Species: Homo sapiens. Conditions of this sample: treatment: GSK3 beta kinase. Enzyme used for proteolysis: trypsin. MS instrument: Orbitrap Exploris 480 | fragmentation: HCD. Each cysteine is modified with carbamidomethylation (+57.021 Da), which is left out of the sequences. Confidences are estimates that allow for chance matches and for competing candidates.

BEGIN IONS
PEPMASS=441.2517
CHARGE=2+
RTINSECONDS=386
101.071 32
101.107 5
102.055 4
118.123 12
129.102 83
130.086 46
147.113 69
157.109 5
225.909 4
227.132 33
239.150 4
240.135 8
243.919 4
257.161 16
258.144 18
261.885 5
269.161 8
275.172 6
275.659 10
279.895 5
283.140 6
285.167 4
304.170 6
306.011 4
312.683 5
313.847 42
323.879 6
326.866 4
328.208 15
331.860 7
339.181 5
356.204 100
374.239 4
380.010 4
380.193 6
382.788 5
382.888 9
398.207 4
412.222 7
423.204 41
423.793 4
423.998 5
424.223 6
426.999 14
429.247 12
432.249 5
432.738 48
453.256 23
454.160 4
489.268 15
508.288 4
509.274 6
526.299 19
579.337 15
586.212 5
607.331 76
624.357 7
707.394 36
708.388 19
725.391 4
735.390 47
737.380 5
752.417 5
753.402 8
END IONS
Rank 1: RGAAPPGQK (99%)
Modified residues: none
Chemical formula: C37H64N14O11
Matched intensity: 73%
Backbone bonds with an ion: 7 of 8
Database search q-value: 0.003
Protein's organism: Homo sapiens
Neutral mass: 880.489 Da
Specificity: one end was not made by the enzyme
Stretches of unproven order: G2-A3
Assigned peaks: imm(Q) = 101.071, imm(K) = 101.107, y1-18 = 129.102, y1-17 = 130.086, y1 = 147.113, b5^2 = 227.132, int(AAP) = 240.135, y2-18 = 257.161, y2-17 = 258.144, y2 = 275.172, b6^2 = 275.659, int(PGQ) = 283.140, b3 = 285.167, b7^2 = 304.170, a4 = 328.208, b4-17 = 339.181, b4 = 356.204, int(PPGQ) = 380.193, y4-17 = 412.222, y4 = 429.247, p-18^2 = 432.249, p-17^2 = 432.738, b5 = 453.256, y5-17 = 509.274, y5 = 526.299, a7 = 579.337, b7 = 607.331, a8 = 707.394, y8 = 725.391, b8 = 735.390